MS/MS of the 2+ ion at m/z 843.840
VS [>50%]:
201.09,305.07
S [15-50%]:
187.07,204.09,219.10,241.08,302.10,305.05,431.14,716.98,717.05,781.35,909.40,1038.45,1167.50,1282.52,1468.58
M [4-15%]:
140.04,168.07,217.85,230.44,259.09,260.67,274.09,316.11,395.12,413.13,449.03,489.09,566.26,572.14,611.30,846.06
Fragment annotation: 219.10 [y2 +EA], 187.07 [b2 +GE], 566.26 [b5 +LEH], 781.35 [b7 +SQ], 909.40 [b8 +Q], 1038.45 [b9 +E], 1167.50 [b10 +E], 1282.52 [b11 +D], 1468.58 [b13 +GE], 201.09 [y2-H2O], 241.08 [int. EE-H2O], 259.09 [int. EE], 302.10 [int. EDG], 316.11 [int. GEE], 431.14 [int. EEDG]
Assignment: GELEHSQQEEDGEEA 99%
Modified residues: none; Chemical formula: C66H99N19O33; Monoisotopic mass: 1685.6653 Da; Backbone bonds with an ion: 8 of 14; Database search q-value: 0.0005; Protein match: Chromogranin-A (Chga, P26339)

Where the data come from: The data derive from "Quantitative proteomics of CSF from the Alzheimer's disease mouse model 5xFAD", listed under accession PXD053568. Species of origin: Mus musculus. Proteins were cut into peptides with trypsin. Recorded with HCD fragmentation (instrument: Q Exactive HF).